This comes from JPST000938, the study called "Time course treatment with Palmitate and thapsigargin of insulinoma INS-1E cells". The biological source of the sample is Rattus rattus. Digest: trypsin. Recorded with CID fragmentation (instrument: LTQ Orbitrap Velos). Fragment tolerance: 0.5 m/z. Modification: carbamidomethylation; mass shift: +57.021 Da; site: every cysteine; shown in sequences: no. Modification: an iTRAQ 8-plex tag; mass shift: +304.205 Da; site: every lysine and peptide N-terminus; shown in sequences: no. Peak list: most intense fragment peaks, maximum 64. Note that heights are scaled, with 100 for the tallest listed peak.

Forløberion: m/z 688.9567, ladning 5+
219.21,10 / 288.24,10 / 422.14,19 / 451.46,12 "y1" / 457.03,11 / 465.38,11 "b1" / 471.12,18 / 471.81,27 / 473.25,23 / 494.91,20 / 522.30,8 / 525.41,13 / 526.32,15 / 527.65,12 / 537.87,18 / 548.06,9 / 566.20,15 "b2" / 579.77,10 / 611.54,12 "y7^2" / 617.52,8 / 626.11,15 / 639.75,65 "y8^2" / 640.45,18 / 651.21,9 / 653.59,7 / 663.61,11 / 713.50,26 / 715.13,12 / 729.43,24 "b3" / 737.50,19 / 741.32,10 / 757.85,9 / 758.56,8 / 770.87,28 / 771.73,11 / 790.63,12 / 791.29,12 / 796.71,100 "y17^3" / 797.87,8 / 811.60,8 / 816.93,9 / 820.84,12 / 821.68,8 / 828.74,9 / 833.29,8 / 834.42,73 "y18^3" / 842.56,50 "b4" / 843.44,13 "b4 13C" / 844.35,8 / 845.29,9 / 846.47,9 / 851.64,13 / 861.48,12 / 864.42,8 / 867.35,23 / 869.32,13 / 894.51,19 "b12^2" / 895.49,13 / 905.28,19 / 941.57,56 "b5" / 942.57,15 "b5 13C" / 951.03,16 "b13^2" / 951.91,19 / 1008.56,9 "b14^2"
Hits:
  CTYLVLDEADRM[Oxidation]LDM[Oxidation]GFEPQIRK | 0.99
PTMs: oxidation on M12 and oxidation on M15
Calculated mass: 3439.7399 Da
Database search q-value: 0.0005
Protein: RNA helicase (Ddx17, A6HSS3)
Protein positions: 240-262
Neutral mass: 3439.747 Da
Order taken from the database: D7-M12, F17-R22